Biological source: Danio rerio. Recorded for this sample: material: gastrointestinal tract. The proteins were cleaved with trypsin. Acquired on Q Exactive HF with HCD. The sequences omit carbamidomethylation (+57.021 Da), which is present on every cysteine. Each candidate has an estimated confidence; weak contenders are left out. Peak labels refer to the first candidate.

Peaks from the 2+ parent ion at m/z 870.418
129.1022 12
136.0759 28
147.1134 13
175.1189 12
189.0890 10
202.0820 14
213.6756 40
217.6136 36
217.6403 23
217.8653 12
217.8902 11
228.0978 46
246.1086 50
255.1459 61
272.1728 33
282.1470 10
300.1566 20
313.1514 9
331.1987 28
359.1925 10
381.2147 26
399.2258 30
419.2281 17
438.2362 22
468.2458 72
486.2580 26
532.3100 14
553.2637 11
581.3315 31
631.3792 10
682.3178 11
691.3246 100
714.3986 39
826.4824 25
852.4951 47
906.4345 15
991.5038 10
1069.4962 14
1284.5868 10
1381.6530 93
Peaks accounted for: {"y13^2": 691.32, "y13": 1381.65, "b3": 246.11, "b3-H2O": 228.10, "imm. Y": 136.08, "a4": 331.20, "b5-H2O": 438.24, "y4": 419.23, "y8": 906.43, "y5": 532.31, "y9": 1069.50, "y1": 147.11, "y1-H2O": 129.10, "y13-H2O^2": 682.32, "y12": 1284.59, "y6": 631.38, "b2": 189.09, "b4": 359.19, "int PGGT": 313.15}
Hits: {"STGLPGGTYCDVISGQK": "99%"}
Modifications: only the fixed ones; Monoisotopic mass: 1738.8196 Da; Intensity explained: 47%; Protein match: Alpha-amylase (amy2a, Q6P5J0); Precursor neutral mass: 1738.821 Da; Specificity: one end was not made by the enzyme; Order not shown by the fragments: S1-T2, G6-T8, C10-D11, S14-Q16